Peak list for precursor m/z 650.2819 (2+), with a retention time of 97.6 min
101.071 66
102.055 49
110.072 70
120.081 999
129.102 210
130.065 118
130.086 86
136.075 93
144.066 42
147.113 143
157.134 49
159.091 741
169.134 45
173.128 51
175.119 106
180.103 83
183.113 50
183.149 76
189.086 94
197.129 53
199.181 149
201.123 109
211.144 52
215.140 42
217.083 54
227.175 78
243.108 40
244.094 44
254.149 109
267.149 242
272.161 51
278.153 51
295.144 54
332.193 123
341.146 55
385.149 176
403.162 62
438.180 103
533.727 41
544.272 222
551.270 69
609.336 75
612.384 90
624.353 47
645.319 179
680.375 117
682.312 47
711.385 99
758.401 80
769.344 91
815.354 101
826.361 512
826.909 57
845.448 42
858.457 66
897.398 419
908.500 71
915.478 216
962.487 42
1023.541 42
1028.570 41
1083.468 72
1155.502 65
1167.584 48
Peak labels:
y1-18	129.102
y1-17	130.086
y1	147.113
imm(W)	159.091
a2	189.086
b2	217.083
y2	278.153
b3-18	385.149
b3	403.162
y3	438.180
y9-17^2	533.727
y4	551.270
y5	682.312
y6	769.344
y7	826.361
y8	897.398
y9	1083.468
Putative peptide: DTWAGSMLC[+57.0215]MK
P(correct): 0.99
Modifications: carbamidomethylation on C9; Formula: C54H86N14O17S3; Calculated monoisotopic mass: 1298.5458 Da; Error: +2.7 ppm; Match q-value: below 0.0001; Observed mass: 1298.549 Da

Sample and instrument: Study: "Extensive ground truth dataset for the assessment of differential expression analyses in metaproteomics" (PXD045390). Proteins were digested with trypsin. The fragmentation method was HCD, and the measurements were made on Orbitrap Exploris 480.